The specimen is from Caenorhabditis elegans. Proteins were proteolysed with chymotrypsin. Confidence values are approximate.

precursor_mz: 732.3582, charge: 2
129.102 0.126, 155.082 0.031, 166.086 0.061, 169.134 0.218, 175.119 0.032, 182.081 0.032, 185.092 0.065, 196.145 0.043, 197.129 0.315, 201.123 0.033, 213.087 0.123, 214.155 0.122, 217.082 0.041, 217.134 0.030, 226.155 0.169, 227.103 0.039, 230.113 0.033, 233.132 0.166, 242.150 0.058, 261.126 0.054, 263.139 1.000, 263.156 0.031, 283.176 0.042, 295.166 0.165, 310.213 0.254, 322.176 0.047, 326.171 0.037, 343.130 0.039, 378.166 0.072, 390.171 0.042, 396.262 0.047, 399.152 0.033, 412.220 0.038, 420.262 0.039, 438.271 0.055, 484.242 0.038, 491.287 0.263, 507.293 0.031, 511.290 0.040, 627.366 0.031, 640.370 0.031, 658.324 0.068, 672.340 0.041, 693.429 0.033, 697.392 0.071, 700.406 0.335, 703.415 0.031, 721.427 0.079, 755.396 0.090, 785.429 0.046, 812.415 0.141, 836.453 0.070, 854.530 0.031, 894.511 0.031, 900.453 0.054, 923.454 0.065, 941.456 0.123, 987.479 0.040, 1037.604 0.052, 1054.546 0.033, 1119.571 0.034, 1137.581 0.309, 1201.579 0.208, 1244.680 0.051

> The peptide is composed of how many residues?
13 amino acid residues.

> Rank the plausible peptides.
M(ox)IEGPKIDSVDPF
Reliability: confident

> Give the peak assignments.
263.14 is y2, 197.13 is b2-CH4SO, 1137.58 is b11-CH4SO, 1201.58 is b11, 233.13 is a2, 721.43 is b7-CH4SO, 378.17 is y3, 836.45 is b8-CH4SO, 166.09 is y1, 900.45 is b8, 261.13 is b2, 396.26 is internal-GPKI, 785.43 is b7, 283.18 is internal-GPK, 390.17 is b3, 672.34 is b6, 987.48 is b9, 412.22 is internal-EGPK, 326.17 is b3-CH4SO, 640.37 is internal-PKIDSV

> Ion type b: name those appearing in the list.
b2, b3, b6, b7, b8, b9 and b11.

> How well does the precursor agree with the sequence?
Computed m/z 732.3580, giving +0.3 ppm error.

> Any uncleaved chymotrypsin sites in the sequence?
Zero missed sites.

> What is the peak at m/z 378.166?
The ion y3 accounts for m/z 378.166: the last 3 residues (DPF), charge 1+.